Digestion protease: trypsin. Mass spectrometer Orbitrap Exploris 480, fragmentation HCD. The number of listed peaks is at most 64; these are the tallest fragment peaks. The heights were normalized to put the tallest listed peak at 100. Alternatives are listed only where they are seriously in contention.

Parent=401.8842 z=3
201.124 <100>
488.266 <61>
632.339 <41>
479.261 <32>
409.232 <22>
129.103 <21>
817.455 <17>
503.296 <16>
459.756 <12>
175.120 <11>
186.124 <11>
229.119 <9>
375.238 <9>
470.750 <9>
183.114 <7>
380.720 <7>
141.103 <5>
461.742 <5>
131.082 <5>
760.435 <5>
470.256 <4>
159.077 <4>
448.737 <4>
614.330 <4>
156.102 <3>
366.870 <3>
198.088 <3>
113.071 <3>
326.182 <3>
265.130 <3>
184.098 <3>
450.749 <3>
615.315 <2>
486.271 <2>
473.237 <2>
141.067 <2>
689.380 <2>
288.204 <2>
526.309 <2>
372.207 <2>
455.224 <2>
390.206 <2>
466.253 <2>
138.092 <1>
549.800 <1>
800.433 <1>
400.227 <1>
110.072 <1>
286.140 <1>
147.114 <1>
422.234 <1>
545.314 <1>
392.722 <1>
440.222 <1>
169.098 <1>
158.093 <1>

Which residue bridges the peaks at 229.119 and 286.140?
That is a gap of 57.021, so it matches glycine (G) (residue mass 57.021).

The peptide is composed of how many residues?
11 residues in total.

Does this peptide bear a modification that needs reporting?
None.

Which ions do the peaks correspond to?
  175.120 y1
  288.204 y2
  375.238 y3
  503.296 y4
  632.339 y5
  760.435 y6
  380.720 y6²⁺
  817.455 y7
  409.232 y7²⁺
  459.756 y8²⁺
  488.266 y9²⁺
  229.119 b2
  286.140 b3
  158.093 y1-NH3
  486.271 y4-NH3
  614.330 y5-H2O
  615.315 y5-NH3
  372.207 y6-NH3²⁺
  800.433 y7-NH3
  400.227 y7-H2O²⁺
  450.749 y8-H2O²⁺
  479.261 y9-H2O²⁺
  201.124 a2
  131.082 int GT-CO
  141.067 int GT-H2O
  159.077 int GT
  186.124 int GK
  473.237 int KEQS

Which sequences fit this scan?
DLGTGKEQSIR, probability 99%

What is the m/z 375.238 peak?
mz=375.238; ion=y3; description=the last 3 residues (SIR), charge 1+

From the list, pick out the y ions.
y1, y2, y3, y4, y5, y6, y7, y8 and y9.